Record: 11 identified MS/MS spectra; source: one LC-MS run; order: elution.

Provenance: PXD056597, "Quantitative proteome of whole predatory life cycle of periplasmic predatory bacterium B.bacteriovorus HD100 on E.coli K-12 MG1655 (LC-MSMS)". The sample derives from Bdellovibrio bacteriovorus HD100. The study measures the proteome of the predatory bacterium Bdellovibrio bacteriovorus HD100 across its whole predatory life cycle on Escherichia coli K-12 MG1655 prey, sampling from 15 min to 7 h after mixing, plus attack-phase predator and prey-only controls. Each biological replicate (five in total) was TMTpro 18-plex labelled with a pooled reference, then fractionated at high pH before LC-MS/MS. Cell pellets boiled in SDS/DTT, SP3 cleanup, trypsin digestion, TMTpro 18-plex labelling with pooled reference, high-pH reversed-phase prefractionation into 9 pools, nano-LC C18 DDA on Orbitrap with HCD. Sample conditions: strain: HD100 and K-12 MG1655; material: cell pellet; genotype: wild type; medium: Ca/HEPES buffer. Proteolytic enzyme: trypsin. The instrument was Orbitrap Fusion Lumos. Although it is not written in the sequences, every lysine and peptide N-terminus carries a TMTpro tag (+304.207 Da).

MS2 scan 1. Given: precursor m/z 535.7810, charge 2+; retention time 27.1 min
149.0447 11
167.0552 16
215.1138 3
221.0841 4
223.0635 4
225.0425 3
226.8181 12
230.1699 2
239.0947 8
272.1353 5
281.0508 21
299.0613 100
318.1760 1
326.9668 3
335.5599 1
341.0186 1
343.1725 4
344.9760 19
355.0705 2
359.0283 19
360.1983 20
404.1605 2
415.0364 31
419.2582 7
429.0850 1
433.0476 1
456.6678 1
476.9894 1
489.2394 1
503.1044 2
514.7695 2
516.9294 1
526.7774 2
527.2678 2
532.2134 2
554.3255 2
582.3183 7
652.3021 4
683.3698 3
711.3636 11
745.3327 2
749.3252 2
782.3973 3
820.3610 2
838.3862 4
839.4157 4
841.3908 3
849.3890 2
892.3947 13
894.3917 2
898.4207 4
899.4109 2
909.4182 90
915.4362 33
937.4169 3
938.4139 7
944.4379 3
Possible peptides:
  NYEAGGR | highly likely
PTMs: only the fixed ones
Theoretical neutral mass: 1069.5477 Da
Mass error: -0.2 ppm
Neutral mass: 1069.547 Da
Assignments:
360.1983 → y4
489.2394 → y5
652.3021 → y6
419.2582 → b1
582.3183 → b2
711.3636 → b3
782.3973 → b4
839.4157 → b5
215.1138 → y2-NH3
272.1353 → y3-NH3
343.1725 → y4-NH3
554.3255 → a2
683.3698 → a3
526.7774 → p-H2O++
527.2678 → p-NH3++

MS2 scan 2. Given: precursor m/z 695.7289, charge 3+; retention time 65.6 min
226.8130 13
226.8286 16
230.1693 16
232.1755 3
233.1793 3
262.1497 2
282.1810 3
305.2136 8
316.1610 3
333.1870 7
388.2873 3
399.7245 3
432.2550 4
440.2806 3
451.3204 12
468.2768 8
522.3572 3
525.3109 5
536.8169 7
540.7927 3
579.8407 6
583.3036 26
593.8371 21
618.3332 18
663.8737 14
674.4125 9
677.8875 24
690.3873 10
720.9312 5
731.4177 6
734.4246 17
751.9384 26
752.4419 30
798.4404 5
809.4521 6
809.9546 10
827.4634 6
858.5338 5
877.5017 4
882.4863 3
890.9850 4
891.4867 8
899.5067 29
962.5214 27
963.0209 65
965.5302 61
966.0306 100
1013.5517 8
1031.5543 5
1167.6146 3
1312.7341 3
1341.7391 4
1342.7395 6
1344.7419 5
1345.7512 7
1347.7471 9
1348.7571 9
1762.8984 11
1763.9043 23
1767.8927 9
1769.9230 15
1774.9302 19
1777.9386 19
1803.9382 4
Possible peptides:
  YDGKNPAIWVASR | almost certain
PTMs: only the fixed ones
Theoretical neutral mass: 2084.1664 Da
Mass error: -0.7 ppm
Neutral mass: 2084.165 Da
Assignments:
262.1497 → y2
333.1870 → y3
432.2550 → y4
618.3332 → y5
731.4177 → y6
899.5067 → y8
1013.5517 → y9
751.9384 → y11++
809.4521 → y12++
468.2768 → b1
583.3036 → b2
536.8169 → b4++
593.8371 → b5++
677.8875 → b7++
734.4246 → b8++
827.4634 → b9++
316.1610 → y3-NH3
882.4863 → y8-NH3
440.2806 → a1
282.1810 → internal-PAI
305.2136 → tag ion
752.4419 → y11++ iso1
809.9546 → y12++ iso1

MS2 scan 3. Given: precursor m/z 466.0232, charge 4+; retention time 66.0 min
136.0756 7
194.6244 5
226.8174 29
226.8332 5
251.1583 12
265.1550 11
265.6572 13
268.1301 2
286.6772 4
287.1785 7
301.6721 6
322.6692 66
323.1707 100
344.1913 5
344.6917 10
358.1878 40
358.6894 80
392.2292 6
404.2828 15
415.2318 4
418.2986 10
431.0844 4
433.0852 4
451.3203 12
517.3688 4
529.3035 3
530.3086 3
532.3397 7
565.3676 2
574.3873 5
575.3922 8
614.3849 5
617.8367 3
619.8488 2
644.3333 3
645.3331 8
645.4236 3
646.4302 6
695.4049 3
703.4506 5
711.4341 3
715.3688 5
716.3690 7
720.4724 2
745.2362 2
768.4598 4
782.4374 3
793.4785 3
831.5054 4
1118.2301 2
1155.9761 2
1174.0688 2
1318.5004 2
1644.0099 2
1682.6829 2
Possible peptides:
  VQYSPTLGPYK | highly likely
PTMs: only the fixed ones
Theoretical neutral mass: 1860.0642 Da
Mass error: -0.3 ppm
Neutral mass: 1860.064 Da
Assignments:
451.3203 → y1
614.3849 → y2
711.4341 → y3
768.4598 → y4
404.2828 → b1
532.3397 → b2
695.4049 → b3
782.4374 → b4
136.0756 → immonium Y

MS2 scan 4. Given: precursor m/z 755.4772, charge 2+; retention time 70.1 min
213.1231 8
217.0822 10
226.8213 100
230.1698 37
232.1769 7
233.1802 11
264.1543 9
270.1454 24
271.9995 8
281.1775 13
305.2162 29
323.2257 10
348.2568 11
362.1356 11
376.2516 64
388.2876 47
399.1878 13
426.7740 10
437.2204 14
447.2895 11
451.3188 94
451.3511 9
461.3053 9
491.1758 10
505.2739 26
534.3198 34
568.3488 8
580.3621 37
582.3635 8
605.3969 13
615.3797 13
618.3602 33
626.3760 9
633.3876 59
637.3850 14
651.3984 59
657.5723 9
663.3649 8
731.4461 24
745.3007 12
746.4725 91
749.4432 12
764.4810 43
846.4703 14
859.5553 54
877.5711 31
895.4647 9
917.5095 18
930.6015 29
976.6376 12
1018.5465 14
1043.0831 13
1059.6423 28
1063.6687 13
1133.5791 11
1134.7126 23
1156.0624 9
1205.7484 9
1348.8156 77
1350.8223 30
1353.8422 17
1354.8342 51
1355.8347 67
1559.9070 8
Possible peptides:
  AASVLLAEK | almost certain
PTMs: only the fixed ones
Theoretical neutral mass: 1508.9423 Da
Mass error: -1.6 ppm
Neutral mass: 1508.940 Da
Assignments:
451.3188 → y1
580.3621 → y2
651.3984 → y3
764.4810 → y4
877.5711 → y5
976.6376 → y6
1063.6687 → y7
1134.7126 → y8
376.2516 → b1
447.2895 → b2
534.3198 → b3
633.3876 → b4
746.4725 → b5
859.5553 → b6
930.6015 → b7
1059.6423 → b8
615.3797 → b4-H2O
348.2568 → a1
605.3969 → a4
305.2162 → tag ion

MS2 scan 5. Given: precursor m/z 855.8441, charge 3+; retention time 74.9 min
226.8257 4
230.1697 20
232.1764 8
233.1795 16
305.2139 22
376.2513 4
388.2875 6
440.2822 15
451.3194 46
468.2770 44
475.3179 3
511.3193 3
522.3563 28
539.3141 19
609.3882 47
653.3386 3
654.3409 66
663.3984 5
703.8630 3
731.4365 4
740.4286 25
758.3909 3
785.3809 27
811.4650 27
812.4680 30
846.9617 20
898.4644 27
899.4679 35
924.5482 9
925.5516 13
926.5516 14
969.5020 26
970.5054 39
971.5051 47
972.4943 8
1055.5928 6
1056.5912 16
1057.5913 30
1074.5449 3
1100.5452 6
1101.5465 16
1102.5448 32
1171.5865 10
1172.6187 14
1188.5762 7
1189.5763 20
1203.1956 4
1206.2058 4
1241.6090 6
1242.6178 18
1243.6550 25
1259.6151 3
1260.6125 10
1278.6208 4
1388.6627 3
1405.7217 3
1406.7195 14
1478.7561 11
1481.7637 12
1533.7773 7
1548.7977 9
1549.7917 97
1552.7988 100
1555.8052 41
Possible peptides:
  AVQQVAAVLGDKNPDK | highly likely
PTMs: only the fixed ones
Theoretical neutral mass: 2564.5108 Da
Mass error: -0.1 ppm
Neutral mass: 2564.510 Da
Assignments:
451.3194 → y1
663.3984 → y3
376.2513 → b1
475.3179 → b2
731.4365 → b4
305.2139 → tag ion
Looks chimeric with: YADMLAMSAK (2+, m/z 854.96): y2 522.3563, b2 539.3141, y3 609.3882, b3 654.3409, y4 740.4286, b4 785.3809, y5 811.4650, b5 898.4644, y6 924.5482, b6 969.5020, y7 1055.5928, b7 1100.5452

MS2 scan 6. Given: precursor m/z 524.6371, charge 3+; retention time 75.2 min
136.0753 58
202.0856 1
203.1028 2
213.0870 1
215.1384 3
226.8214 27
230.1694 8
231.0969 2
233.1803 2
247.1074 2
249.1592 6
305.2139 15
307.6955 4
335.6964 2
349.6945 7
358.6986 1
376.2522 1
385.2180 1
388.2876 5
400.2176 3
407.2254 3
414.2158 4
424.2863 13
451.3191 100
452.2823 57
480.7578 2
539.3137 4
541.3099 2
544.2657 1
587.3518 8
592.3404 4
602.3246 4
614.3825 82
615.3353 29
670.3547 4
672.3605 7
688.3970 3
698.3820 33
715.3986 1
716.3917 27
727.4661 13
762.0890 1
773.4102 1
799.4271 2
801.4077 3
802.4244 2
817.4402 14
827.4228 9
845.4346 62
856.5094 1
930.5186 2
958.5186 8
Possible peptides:
  FYTELYK | almost certain
PTMs: only the fixed ones
Theoretical neutral mass: 1570.8892 Da
Mass error: +0.2 ppm
Neutral mass: 1570.889 Da
Assignments:
451.3191 → y1
614.3825 → y2
307.6955 → y2++
727.4661 → y3
856.5094 → y4
452.2823 → b1
716.3917 → b3
845.4346 → b4
958.5186 → b5
698.3820 → b3-H2O
827.4228 → b4-H2O
424.2863 → a1
587.3518 → a2
688.3970 → a3
817.4402 → a4
930.5186 → a5
203.1028 → internal-TE-CO
213.0870 → internal-TE-H2O
231.0969 → internal-TE
136.0753 → immonium Y
305.2139 → tag ion

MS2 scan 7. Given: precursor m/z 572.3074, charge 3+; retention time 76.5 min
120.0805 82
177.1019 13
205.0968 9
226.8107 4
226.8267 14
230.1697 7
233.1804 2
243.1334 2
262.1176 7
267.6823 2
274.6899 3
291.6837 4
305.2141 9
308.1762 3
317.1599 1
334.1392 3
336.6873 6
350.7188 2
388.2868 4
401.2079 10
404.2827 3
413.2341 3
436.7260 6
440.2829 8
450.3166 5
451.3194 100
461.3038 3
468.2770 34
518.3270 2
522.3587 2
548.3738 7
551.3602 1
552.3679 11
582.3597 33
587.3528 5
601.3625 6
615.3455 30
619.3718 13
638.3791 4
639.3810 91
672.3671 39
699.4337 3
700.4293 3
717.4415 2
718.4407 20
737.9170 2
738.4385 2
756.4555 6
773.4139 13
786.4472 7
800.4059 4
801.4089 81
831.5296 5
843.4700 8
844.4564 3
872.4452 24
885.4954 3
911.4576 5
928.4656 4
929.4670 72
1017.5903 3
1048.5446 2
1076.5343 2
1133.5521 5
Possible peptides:
  YFGEAGFGMK | almost certain
PTMs: only the fixed ones
Theoretical neutral mass: 1713.9046 Da
Mass error: -2.4 ppm
Neutral mass: 1713.900 Da
Assignments:
451.3194 → y1
582.3597 → y2
291.6837 → y2++
639.3810 → y3
786.4472 → y4
843.4700 → y5
468.2770 → b1
615.3455 → b2
672.3671 → b3
801.4089 → b4
872.4452 → b5
929.4670 → b6
1076.5343 → b7
1133.5521 → b8
911.4576 → b6-H2O
440.2829 → a1
587.3528 → a2
773.4139 → a4
844.4564 → a5
1048.5446 → a7
177.1019 → internal-FG-CO
205.0968 → internal-FG
262.1176 → internal-GFG
334.1392 → internal-FGE
120.0805 → immonium F
305.2141 → tag ion

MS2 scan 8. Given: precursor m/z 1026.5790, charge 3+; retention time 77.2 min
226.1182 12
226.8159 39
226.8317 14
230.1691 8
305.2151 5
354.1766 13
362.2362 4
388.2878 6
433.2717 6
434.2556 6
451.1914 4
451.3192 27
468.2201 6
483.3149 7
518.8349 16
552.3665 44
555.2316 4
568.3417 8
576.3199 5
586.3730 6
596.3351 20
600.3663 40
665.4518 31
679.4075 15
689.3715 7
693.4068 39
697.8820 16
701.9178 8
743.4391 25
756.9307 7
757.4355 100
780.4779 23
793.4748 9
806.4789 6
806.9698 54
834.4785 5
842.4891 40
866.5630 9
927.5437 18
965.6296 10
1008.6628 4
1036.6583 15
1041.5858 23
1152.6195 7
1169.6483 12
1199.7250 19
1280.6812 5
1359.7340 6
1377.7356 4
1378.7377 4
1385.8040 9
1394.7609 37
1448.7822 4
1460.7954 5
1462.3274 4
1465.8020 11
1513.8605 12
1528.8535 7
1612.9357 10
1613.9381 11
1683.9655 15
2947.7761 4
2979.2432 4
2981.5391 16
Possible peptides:
  EKVAYWQVAPQQNFDLTK | almost certain
PTMs: only the fixed ones
Theoretical neutral mass: 3076.7167 Da
Mass error: -0.5 ppm
Neutral mass: 3076.715 Da
Assignments:
451.3192 → y1
552.3665 → y2
665.4518 → y3
780.4779 → y4
927.5437 → y5
1041.5858 → y6
1169.6483 → y7
1394.7609 → y9
697.8820 → y9++
1465.8020 → y10
434.2556 → b1
866.5630 → b2
965.6296 → b3
483.3149 → b3++
1036.6583 → b4
518.8349 → b4++
1199.7250 → b5
600.3663 → b5++
1385.8040 → b6
693.4068 → b6++
1513.8605 → b7
757.4355 → b7++
1612.9357 → b8
806.9698 → b8++
1683.9655 → b9
842.4891 → b9++
1152.6195 → y7-NH3
576.3199 → y7-H2O++
1280.6812 → y8-NH3
1377.7356 → y9-NH3
689.3715 → y9-NH3++
1448.7822 → y10-NH3
1008.6628 → a4
226.1182 → internal-PQ
354.1766 → internal-PQQ
468.2201 → internal-PQQN
305.2151 → tag ion
1378.7377 → y9-NH3 iso1
1613.9381 → b8 iso1

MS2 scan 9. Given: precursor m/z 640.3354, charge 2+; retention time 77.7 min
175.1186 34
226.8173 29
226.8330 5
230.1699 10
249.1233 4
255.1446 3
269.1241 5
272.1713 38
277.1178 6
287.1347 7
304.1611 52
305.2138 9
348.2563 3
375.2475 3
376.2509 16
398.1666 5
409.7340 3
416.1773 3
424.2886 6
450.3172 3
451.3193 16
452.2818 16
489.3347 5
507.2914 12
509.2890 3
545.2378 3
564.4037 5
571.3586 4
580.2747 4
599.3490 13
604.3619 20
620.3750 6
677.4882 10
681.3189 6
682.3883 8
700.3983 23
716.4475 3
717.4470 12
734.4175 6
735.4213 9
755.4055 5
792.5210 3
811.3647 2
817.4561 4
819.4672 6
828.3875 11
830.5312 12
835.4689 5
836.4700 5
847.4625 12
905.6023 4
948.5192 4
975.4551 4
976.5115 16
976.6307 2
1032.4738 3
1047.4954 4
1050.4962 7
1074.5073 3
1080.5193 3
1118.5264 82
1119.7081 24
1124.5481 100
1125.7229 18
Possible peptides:
  FFTFEER | almost certain
PTMs: only the fixed ones
Theoretical neutral mass: 1278.6569 Da
Mass error: -0.5 ppm
Neutral mass: 1278.656 Da
Assignments:
175.1186 → y1
304.1611 → y2
580.2747 → y4
681.3189 → y5
828.3875 → y6
452.2818 → b1
599.3490 → b2
700.3983 → b3
847.4625 → b4
976.5115 → b5
287.1347 → y2-NH3
416.1773 → y3-NH3
811.3647 → y6-NH3
682.3883 → b3-H2O
424.2886 → a1
571.3586 → a2
819.4672 → a4
948.5192 → a5
305.2138 → tag ion
Looks chimeric with: AMLNTLNVGPTLDPR (3+, m/z 639.36): y2 272.1713, b2 507.2914, b3 620.3750, b4 734.4175, y7 755.4055, b5 835.4689

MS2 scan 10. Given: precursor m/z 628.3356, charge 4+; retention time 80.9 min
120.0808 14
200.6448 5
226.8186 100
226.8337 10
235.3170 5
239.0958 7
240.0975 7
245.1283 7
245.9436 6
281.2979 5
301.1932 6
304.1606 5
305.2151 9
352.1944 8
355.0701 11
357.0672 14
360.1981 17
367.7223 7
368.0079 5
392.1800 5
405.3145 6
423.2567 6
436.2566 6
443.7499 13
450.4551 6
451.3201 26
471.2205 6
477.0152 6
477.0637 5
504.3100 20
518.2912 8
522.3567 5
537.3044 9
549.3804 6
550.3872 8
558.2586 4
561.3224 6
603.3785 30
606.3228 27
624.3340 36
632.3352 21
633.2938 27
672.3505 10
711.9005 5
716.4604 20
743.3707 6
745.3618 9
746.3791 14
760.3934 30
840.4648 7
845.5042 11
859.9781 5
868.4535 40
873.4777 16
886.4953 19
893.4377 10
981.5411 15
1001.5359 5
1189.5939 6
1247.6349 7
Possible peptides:
  MTSPFLVSPGSTQIQNTIER | almost certain
PTMs: only the fixed ones
Theoretical neutral mass: 2509.3171 Da
Mass error: -1.5 ppm
Neutral mass: 2509.313 Da
Assignments:
304.1606 → y2
518.2912 → y4
632.3352 → y5
760.3934 → y6
873.4777 → y7
1001.5359 → y8
672.3505 → y12++
436.2566 → b1
537.3044 → b2
624.3340 → b3
868.4535 → b5
981.5411 → b6
743.3707 → y6-NH3
606.3228 → b3-H2O
840.4648 → a5
471.2205 → internal-PGSTQ
120.0808 → immonium F
305.2151 → tag ion

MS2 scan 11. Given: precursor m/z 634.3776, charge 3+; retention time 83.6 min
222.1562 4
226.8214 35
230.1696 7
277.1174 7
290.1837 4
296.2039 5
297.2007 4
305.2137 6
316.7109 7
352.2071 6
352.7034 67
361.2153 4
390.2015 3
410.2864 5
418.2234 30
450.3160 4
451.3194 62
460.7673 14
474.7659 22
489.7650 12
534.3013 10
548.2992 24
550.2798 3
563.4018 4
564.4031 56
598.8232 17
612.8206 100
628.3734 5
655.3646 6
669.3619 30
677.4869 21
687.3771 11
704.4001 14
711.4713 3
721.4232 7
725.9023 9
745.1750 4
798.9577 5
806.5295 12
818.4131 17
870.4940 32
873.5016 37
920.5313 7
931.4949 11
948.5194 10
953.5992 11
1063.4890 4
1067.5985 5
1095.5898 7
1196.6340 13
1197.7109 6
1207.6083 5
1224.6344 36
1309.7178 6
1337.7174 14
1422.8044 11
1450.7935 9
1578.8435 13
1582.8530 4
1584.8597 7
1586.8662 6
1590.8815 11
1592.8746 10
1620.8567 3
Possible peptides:
  RQDMIFEILK | almost certain
PTMs: only the fixed ones
Theoretical neutral mass: 1900.1101 Da
Mass error: +0.4 ppm
Neutral mass: 1900.111 Da
Assignments:
451.3194 → y1
564.4031 → y2
677.4869 → y3
806.5295 → y4
953.5992 → y5
1197.7109 → y7
704.4001 → b3
352.7034 → b3++
418.2234 → b4++
948.5194 → b5
474.7659 → b5++
1095.5898 → b6
548.2992 → b6++
1224.6344 → b7
612.8206 → b7++
1337.7174 → b8
669.3619 → b8++
1450.7935 → b9
725.9023 → b9++
1422.8044 → y9-H2O
687.3771 → b3-NH3
818.4131 → b4-NH3
931.4949 → b5-NH3
1207.6083 → b7-NH3
920.5313 → a5
1067.5985 → a6
1196.6340 → a7
1309.7178 → a8
628.3734 → p-H2O+++
277.1174 → internal-FE
390.2015 → internal-IFE
305.2137 → tag ion